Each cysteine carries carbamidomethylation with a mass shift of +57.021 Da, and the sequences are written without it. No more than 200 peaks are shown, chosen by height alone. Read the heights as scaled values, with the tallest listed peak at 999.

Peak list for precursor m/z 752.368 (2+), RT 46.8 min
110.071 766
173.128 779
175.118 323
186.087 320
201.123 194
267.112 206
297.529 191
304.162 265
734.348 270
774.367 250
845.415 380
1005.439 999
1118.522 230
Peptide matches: {"TVGQICAANGIDER": 0.99}
Mods: only the fixed ones | Share of listed intensity explained: 72% | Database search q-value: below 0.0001 | Measured neutral mass: 1502.721 Da
Peak identities: 173.128 a2, 175.118 y1, 186.087 internal GQ, 201.123 b2, 304.162 y2, 774.367 y7, 845.415 y8, 1005.439 y9, 1118.522 y10

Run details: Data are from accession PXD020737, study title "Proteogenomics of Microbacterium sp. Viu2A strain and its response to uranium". The sample is from Microbacterium sp. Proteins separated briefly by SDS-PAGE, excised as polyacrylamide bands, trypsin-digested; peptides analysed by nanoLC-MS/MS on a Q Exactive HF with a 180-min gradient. Sample details: strain: Viu2A. Protein digestion was performed with trypsin. Instrument: Q Exactive HF.